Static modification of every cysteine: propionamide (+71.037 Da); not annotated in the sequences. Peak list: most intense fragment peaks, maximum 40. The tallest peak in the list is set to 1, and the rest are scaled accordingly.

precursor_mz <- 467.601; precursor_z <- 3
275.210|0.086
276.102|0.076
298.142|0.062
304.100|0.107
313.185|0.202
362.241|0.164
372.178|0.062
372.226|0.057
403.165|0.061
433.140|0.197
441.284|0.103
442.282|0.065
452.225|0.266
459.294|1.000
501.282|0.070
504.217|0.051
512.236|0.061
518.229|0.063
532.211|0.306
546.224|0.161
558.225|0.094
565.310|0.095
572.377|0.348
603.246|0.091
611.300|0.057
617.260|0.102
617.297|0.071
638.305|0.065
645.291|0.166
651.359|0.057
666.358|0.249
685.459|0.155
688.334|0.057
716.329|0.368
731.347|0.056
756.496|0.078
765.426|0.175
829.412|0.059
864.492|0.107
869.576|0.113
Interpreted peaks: y2 +KK at 275.210, y3 +S at 362.241, y4 +P at 459.294, y5 +I at 572.377, y6 +I at 685.459, y7 +A at 756.496, y8 +I at 869.576, y11++ +CEE at 651.359, b3 +VCE at 403.165, b4 +E at 532.211, b5 +I at 645.291, b6 +A at 716.329, b7 +I at 829.412, y4-H2O at 441.284, a5 at 617.297, a6 at 688.334, int. PSK at 313.185, int. EEI at 372.178, int. CEE at 433.140, int. CEEI at 546.224
ID: VCEEIAIIPSKK (very strong)
PTMs: only the fixed ones; Calculated mass: 1399.7745 Da; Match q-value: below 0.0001; Protein: Small ribosomal subunit protein eS17 (RPS17, P08708); Residues: 34-45; Organism: Homo sapiens; Precursor neutral mass: 1399.781 Da; Stretches of unproven order: C2-E3

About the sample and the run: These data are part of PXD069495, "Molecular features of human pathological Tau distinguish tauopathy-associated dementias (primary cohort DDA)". Source species: Homo sapiens. Proteins were digested with trypsin. What were the spectra measured on? timsTOF Pro.